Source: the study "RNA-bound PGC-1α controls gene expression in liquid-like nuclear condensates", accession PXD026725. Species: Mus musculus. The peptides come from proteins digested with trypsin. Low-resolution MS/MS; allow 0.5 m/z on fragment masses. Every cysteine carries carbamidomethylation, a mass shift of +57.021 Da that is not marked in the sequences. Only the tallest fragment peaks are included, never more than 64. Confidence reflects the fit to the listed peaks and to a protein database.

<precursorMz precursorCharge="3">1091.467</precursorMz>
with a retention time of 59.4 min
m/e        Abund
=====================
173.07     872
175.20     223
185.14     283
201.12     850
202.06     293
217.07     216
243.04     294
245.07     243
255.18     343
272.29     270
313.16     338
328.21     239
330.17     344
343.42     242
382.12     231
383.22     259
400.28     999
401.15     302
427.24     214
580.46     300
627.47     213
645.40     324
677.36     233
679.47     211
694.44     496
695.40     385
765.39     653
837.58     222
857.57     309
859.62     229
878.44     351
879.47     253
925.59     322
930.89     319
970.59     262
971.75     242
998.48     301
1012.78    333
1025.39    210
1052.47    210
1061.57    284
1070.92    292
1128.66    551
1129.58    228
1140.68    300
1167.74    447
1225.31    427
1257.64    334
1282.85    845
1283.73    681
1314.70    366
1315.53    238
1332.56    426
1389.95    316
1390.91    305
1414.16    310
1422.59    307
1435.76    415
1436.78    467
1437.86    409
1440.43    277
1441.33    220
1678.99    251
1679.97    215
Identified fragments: 175.20 y1 +R | 272.29 y2 +P | 400.28 y3 +Q | 765.39 y6 +SYD | 878.44 y7 +L | 1128.66 y9 +SY | 1257.64 y10 +E | 1061.57 y17++ | 1314.70 y21++ | 201.12 b2 +AE | 330.17 b3 +E | 645.40 b6 +TDV | 1052.47 y17-H2O++ | 173.07 a2 | 383.22 y3-NH3 or y6++ | 401.15 y3 M+1 | 879.47 y7 M+1 | 1129.58 y9 M+1
Likeliest peptide: AEETDVDDEFERPTM[Oxidation]SFESYLSYDQPR
How sure: good, 90%
Other contenders: none close
Bond coverage: 11 of 26; Source protein: Elongin-A (Eloa, Q8CB77); Protein's organism: Mus musculus; Neutral mass: 3271.379 Da